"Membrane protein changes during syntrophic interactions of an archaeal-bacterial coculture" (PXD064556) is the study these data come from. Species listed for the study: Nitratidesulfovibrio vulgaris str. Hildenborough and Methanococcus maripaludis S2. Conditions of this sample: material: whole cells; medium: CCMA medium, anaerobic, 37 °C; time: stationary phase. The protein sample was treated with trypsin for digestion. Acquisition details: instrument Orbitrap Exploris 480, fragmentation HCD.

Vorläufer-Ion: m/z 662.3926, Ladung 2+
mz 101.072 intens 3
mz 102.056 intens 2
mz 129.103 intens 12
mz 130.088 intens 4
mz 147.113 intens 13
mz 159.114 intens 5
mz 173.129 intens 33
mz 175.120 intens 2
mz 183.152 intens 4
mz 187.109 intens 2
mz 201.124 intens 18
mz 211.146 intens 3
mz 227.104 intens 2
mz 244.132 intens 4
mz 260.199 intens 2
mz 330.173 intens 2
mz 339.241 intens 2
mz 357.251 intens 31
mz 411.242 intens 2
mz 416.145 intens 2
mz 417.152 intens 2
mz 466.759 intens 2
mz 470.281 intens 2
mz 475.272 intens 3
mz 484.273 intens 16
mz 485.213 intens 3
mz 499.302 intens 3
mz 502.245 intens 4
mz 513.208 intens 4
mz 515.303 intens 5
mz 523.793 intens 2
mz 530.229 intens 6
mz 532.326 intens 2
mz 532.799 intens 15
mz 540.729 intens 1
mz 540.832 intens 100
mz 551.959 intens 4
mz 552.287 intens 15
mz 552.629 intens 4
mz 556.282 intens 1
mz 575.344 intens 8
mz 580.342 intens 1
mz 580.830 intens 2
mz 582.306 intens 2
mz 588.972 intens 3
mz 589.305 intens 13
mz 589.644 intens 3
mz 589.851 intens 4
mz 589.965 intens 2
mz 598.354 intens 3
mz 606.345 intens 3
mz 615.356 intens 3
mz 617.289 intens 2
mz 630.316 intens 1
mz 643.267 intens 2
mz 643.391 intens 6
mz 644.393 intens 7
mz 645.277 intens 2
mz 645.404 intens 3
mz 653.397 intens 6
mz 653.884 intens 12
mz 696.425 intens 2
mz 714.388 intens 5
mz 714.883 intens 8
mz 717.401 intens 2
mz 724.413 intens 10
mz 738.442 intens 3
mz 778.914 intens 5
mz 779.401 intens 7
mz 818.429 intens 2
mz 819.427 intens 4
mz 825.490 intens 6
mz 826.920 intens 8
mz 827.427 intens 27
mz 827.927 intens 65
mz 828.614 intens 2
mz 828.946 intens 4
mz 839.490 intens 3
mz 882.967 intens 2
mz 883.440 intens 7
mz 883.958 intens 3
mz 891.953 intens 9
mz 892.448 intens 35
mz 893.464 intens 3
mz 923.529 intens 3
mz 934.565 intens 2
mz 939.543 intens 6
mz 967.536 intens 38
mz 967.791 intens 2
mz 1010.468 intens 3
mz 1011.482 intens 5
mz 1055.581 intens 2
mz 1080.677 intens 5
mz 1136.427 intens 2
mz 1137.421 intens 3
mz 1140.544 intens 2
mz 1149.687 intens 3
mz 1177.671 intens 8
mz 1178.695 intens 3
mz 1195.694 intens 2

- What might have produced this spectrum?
  #1 KDVRPAATQPLK | 0.99

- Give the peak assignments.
  147.11: y1
260.20: y2
357.25: y3
825.49: y8
1080.68: y10
540.83: y10^2+
1195.69: y11
598.35: y11^2+
244.13: b2
499.30: b4
738.44: b7
839.49: b8
967.54: b9
484.27: b9^2+
532.80: b10^2+
1177.67: b11
129.10: y1-H2O
130.09: y1-NH3
339.24: y3-H2O
532.33: y10-NH3^2+
227.10: b2-NH3
411.24: b8-H2O^2+
475.27: b9-H2O^2+
523.79: b10-H2O^2+
580.34: b11-H2O^2+
580.83: b11-NH3^2+
939.54: a9
1149.69: a11
653.40: p-H2O^2+
653.88: p-NH3^2+
101.07: imm. Q